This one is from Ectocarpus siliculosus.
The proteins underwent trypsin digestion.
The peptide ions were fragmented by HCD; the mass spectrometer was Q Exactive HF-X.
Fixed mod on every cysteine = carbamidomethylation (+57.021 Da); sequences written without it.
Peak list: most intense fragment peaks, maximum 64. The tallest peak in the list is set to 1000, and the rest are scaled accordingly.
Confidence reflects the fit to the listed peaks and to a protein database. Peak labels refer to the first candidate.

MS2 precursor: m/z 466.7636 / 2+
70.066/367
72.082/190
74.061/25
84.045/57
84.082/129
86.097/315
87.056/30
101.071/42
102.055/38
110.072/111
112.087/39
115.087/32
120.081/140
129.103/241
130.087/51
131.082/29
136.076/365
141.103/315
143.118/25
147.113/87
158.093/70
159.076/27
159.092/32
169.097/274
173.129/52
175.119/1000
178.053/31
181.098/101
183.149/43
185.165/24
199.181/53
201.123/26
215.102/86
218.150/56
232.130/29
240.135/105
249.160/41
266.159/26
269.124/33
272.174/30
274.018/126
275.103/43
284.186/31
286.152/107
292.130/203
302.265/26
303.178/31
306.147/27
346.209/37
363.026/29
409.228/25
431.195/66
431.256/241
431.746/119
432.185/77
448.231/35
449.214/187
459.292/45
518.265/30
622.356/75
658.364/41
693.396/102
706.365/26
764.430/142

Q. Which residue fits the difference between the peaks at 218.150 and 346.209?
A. Measured gap 128.059 versus residue mass 128.059: a match to glutamine (Q).

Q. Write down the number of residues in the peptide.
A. Length: 9 residues.

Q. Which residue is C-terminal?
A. K (lysine).

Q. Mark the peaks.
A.
  147.113 y1+
  218.150 y2+
  346.209 y3+
  459.292 y4+
  622.356 y5+
  693.396 y6+
  764.430 y7+
  169.097 b2+
  240.135 b3+
  129.103 y1-H2O+
  130.087 y1-NH3+
  201.123 y2-NH3+
  141.103 a2+
  306.147 int(AAY)
  70.066 P immonium
  84.045 Q-NH3 immonium
  84.082 K-NH3 immonium
  86.097 L/I immonium
  101.071 Q immonium
  136.076 Y immonium

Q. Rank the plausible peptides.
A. APAAYLQAK
Reliability: very high, 99%

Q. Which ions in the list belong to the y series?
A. y1, y2, y3, y4, y5, y6 and y7.